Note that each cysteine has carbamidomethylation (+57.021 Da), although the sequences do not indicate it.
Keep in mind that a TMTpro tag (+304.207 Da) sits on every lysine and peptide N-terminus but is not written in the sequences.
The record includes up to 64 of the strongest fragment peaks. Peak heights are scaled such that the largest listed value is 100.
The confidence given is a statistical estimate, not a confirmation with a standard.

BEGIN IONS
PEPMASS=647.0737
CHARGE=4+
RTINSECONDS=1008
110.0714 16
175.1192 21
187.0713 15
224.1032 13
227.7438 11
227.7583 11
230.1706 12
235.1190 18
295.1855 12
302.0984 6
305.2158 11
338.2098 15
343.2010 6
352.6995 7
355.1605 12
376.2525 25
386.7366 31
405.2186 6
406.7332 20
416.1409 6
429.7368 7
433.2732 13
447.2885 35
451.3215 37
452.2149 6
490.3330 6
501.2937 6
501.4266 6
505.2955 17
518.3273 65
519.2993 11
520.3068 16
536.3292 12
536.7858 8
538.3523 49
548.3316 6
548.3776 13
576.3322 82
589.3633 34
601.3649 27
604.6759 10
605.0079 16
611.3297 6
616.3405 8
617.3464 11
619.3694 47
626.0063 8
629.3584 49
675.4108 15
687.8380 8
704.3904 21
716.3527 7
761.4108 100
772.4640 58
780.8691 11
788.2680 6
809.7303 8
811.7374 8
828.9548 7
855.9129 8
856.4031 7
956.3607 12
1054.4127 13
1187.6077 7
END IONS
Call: AAAADGPPAADGEDGQDPHSK
Chance of being right: 99%
Formula: C96[13C]14H171N27[15N]4O40
Theoretical neutral mass: 2584.2651 Da
Backbone bonds with an ion: 12 of 20
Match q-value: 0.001
Species: Homo sapiens
Measured neutral mass: 2584.266 Da
Cleavage: one end was not made by the enzyme
Identified fragments:
* 451.3215 = y1
* 538.3523 = y2
* 675.4108 = y3
* 338.2098 = y3++
* 772.4640 = y4
* 386.7366 = y4++
* 536.7858 = y7++
* 1187.6077 = y8
* 376.2525 = b1
* 447.2885 = b2
* 518.3273 = b3
* 589.3633 = b4
* 704.3904 = b5
* 761.4108 = b6
* 490.3330 = a3
* 187.0713 = internal AD
* 235.1190 = internal PH
* 302.0984 = internal DGE
* 355.1605 = internal PAAD
* 416.1409 = internal DGQD
* 452.2149 = internal PPAAD
* 110.0714 = H immonium
* 305.2158 = whole tag

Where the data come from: Sampled organism(s): Homo sapiens. Sample details: material: cells. Enzyme: trypsin. The peptide ions were fragmented by HCD.